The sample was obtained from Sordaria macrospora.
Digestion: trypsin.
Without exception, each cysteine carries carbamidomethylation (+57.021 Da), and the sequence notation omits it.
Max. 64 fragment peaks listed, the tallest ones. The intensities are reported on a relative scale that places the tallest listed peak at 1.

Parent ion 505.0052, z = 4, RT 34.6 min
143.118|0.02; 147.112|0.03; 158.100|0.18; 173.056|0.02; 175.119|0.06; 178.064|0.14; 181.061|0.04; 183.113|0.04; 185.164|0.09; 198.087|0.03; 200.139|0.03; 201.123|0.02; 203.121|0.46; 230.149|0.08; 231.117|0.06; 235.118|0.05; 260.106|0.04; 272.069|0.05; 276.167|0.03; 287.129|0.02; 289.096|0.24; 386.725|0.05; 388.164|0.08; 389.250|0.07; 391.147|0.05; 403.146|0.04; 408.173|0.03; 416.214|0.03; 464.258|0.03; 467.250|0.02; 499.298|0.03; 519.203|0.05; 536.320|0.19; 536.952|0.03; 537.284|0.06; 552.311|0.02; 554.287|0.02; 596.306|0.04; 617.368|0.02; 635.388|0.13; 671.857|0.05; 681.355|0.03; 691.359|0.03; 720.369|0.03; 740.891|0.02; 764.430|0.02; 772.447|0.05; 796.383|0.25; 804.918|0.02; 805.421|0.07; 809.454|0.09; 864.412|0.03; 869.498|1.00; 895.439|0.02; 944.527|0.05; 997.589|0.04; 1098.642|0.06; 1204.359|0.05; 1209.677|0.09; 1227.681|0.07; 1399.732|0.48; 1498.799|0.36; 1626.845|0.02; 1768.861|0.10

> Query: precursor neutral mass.
By the relation M = (m/z − 1.00728) × 4, M is 2015.992 Da.

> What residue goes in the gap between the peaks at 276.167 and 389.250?
The separation is 113.083, consistent with leucine or isoleucine (L/I) at residue mass 113.084.

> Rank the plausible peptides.
MVCQVGDETKPHVFLTR (99%)

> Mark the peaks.
y7: 869.498
y12: 1399.732
a2: 203.121
y13: 1498.799
int. CQ: 289.096
y4: 536.320
y5: 635.388
y15-H2O: 1768.861
y10-H2O: 1209.677
int. VCQ: 388.164
int. TK: 230.149
y10: 1227.681
y3: 389.250
y14-NH3^2+: 805.421
y1: 175.119
y9: 1098.642
b2: 231.117
y6: 772.447
b3: 391.147
int. PH: 235.118
y11^2+: 671.857
y6^2+: 386.725
b4: 519.203
y15^3+: 596.306
int. VC: 260.106
int. GDET: 403.146
y8: 997.589
y12-H2O^2+: 691.359
y8^2+: 499.298
y2: 276.167
int. TKPH: 464.258
y12^3+: 467.250
int. GD: 173.056
y14-H2O^2+: 804.918
y13-H2O^2+: 740.891
y14: 1626.845
y5-H2O: 617.368

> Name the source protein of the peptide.
Nudix hydrolase domain-containing protein (SMACR_09214, A0A8S8ZK52), residues 111 to 127.

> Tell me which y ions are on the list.
y1, y2, y3, y4, y5, y6, y7, y8, y9, y10, y11, y12, y13, y14 and y15.